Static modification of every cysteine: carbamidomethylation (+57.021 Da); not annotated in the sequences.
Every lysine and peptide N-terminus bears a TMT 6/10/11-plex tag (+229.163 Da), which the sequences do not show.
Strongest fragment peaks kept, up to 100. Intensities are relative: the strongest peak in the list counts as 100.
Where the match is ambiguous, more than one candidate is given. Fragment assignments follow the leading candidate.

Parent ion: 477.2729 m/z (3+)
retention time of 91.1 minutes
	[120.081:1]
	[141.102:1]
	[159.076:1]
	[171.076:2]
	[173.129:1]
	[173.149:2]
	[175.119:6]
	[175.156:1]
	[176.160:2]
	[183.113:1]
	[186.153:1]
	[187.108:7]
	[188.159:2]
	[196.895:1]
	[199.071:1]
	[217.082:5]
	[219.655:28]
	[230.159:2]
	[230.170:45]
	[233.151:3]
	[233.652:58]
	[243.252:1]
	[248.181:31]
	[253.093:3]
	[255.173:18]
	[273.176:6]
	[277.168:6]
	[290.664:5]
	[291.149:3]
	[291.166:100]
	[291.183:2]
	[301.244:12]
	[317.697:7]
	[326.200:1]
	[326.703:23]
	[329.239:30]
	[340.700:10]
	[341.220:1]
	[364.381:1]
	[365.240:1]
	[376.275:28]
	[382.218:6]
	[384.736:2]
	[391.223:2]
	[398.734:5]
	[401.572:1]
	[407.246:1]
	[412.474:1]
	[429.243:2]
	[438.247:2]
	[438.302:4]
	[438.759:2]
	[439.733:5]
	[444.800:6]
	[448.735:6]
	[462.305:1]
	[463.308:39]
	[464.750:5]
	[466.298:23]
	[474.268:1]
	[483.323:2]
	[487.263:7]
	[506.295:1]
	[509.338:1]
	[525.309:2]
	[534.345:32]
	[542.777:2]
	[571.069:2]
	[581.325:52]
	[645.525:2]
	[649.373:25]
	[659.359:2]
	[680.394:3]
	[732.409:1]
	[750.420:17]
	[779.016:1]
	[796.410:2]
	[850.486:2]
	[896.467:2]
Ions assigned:
y1	376.275
y2	463.308
y3	534.345
y4	649.373
y5	750.420
b1	329.239
b2	466.298
b2++	233.652
b3	581.325
b3++	291.166
b4	680.394
b4++	340.700
b5++	391.223
b6	896.467
b6++	448.735
y5-H2O	732.409
y8-NH3++	542.777
b5-H2O++	382.218
b6-H2O++	439.733
a1	301.244
a2	438.302
int AS	159.076
int TD-H2O	199.071
int TD	217.082
int HD	253.093
tag ion	230.170
Peptide: VHDVTDASK - 99%
PTMs: only the fixed ones
Formula: C56[13C]8H106N14[15N]2O20
Monoisotopic mass: 1428.7978 Da
Share of listed intensity explained: 70%
Protein match: Filamin-A (FLNA, P21333)
Position in protein: 1442-1450
Neutral mass: 1428.797 Da
Specificity: one end was not made by the enzyme

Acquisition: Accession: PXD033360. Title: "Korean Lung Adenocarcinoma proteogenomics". Species: Homo sapiens. Recorded for this sample: material: lung tissue; clinical group: never-smoker lung adenocarcinoma without EGFR or ALK alteration; extract: tryptic peptides, high-pH reversed-phase fraction, global proteome; fraction: 8. Enzyme: trypsin. Note that the data were acquired on Q Exactive with HCD fragmentation.